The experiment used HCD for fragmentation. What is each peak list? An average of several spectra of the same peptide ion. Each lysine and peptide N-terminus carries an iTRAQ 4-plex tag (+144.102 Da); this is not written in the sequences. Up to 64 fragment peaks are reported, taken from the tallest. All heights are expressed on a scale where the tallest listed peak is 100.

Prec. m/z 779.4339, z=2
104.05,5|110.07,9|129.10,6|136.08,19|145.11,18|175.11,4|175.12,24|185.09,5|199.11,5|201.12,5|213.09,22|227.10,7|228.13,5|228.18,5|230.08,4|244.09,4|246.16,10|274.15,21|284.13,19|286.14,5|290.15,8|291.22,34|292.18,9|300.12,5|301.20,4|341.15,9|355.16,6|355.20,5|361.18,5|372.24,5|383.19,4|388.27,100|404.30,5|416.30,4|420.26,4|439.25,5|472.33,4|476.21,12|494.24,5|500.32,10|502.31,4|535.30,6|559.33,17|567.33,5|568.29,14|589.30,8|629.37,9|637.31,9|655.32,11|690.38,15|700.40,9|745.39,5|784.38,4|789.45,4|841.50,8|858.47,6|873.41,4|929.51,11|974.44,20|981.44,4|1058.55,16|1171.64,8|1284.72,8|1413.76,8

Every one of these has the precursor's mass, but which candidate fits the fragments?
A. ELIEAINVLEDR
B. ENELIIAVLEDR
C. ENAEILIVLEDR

ELIEAINVLEDR, labeled A. b and y ions matched to peaks: 12 for A, 4 for B and 4 for C.

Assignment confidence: 99%
What each peak is: {"175.12": "y(1)", "290.15": "y(2)", "745.39": "y(6)", "858.47": "y(7)", "929.51": "y(8)", "1058.55": "y(9)", "1171.64": "y(10)", "1284.72": "y(11)", "274.15": "b(1)", "500.32": "b(3)", "629.37": "b(4)", "700.40": "b(5)", "246.16": "a(1)", "472.33": "a(3)", "145.11": "intact tag"}